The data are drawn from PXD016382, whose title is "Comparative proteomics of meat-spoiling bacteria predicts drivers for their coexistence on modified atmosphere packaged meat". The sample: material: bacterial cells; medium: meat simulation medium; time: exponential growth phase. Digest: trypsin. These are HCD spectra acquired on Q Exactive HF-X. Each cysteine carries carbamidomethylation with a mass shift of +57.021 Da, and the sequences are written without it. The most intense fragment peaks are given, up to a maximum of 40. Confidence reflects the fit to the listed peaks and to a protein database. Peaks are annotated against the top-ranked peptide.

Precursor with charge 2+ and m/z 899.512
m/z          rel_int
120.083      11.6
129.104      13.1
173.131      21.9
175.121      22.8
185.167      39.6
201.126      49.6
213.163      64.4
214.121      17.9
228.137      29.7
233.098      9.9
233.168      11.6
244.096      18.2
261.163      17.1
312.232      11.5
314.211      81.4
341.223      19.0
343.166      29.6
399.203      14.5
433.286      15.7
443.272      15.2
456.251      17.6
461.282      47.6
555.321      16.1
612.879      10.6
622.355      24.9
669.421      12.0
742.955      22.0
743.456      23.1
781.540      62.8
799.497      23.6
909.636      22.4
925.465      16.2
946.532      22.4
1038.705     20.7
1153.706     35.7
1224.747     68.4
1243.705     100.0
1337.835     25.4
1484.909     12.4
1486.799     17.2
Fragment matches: 175.121 (y1 +R); 946.532 (y8); 1243.705 (y11 +PTV); 622.355 (y11++); 1486.799 (y13 +NE); 213.163 (b2 +VL); 312.232 (b3 +V); 555.321 (b5 +NE); 185.167 (a2); 343.166 (internal VNE); 456.251 (internal LVNE)
Sequence: VLVNEPTVEDTISILR (prob. 0.90)
Modifications: none; Calculated mass: 1796.9884 Da; Explained intensity: 33%; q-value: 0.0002; Measured neutral mass: 1797.009 Da
Likely interfering peptide: SILFIADEKPVLVVVR, 2+, precursor 899.56. Ions: 201.126 (b2); 314.211 (b3); 461.282 (b4); 781.540 (y7); 909.636 (y8); 1153.706 (y10); 1224.747 (y11); 1337.835 (y12); 1484.909 (y13)